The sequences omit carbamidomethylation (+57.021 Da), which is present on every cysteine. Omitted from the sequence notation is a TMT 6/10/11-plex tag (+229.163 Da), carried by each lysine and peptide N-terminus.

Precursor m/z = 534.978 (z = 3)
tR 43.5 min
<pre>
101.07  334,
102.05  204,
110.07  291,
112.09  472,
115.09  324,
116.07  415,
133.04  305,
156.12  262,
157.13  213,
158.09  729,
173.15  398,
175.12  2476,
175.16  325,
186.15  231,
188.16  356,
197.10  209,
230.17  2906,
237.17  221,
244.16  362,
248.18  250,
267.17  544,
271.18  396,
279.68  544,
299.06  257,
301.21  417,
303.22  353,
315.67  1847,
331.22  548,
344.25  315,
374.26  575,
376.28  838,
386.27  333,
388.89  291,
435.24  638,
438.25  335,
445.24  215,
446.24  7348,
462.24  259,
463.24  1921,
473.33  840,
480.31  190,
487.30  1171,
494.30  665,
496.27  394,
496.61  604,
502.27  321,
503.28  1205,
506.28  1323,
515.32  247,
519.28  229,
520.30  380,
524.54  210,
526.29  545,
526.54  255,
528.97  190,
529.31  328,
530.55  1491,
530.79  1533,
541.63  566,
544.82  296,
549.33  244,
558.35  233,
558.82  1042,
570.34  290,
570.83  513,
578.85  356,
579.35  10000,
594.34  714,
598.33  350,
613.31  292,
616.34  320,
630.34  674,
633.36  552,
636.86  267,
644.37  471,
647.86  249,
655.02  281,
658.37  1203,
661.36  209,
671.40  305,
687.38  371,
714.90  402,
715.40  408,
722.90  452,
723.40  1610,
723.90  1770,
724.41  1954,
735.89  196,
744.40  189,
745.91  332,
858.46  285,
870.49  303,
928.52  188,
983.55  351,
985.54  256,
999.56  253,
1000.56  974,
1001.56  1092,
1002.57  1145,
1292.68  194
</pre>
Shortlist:
1) TDPSKEAQIR 99%
Modifications: only the fixed ones
Molecular formula: C63[13C]8H121N17[15N]2O22
Theoretical neutral mass: 1601.9143 Da
Bonds covered: 7 of 9
Protein: Complement C3 (C3, A0A8C0NYP3)
Position in protein: 527-536
Species: Canis lupus
Precursor neutral mass: 1601.912 Da
Fragment assignments:
579.35	y8^2+
446.24	b2
230.17	intact tag
175.12	y1
658.37	b8^2+
487.30	y4
558.82	b6^2+
158.09	y1-17
594.34	b7^2+
494.30	b5^2+
331.22	b1
570.83	y8-17^2+
112.09	R-17 immonium
271.18	y2-17
303.22	a1
598.33	y5-18
101.07	Q immonium
529.31	p-18^3+ 13C
616.34	y5
671.40	internal PSKE
870.49	internal PSKEAQ
570.34	y8-18^2+
636.86	y9^2+
102.05	E immonium
528.97	p-18^3+

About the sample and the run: The sample under study is from Canis lupus. The sample: material: serum. Cleaved with trypsin. Instrument | Q Exactive.